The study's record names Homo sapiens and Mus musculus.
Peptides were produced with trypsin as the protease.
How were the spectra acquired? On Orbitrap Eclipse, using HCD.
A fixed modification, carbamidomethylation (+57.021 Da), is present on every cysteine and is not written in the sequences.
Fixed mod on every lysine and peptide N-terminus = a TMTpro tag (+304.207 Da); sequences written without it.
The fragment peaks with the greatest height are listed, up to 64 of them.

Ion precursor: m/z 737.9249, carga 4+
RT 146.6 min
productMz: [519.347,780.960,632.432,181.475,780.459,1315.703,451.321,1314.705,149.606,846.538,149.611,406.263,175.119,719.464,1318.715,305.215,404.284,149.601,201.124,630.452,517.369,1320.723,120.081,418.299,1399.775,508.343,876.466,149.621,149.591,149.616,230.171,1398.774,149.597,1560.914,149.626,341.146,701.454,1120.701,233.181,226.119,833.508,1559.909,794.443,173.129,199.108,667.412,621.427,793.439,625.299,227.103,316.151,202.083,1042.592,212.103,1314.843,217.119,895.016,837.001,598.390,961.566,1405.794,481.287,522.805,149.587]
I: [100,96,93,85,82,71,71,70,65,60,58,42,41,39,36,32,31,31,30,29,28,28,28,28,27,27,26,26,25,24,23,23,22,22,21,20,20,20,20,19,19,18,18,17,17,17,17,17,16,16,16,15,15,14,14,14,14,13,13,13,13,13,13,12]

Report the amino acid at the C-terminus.
R, that is, arginine.

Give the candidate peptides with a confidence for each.
TILSNQTVDIPENVEITLKGR (confidence 99%)

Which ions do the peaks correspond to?
519.347 -> b2+; 780.960 -> y11++ M+1; 632.432 -> b3+; 780.459 -> y11++; 406.263 -> b1+; 175.119 -> y1+; 719.464 -> b4+; 305.215 -> tag ion; 1560.914 -> y11+ M+1; 341.146 -> internal PEN; 701.454 -> b4-H2O+; 1120.701 -> y7+; 833.508 -> b5+; 1559.909 -> y11+; 667.412 -> y9++; 316.151 -> internal TVD; 837.001 -> y12++; 961.566 -> b6+

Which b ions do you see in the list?
b1, b2, b3, b4, b5 and b6.

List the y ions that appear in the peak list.
y1, y7, y9, y11 and y12.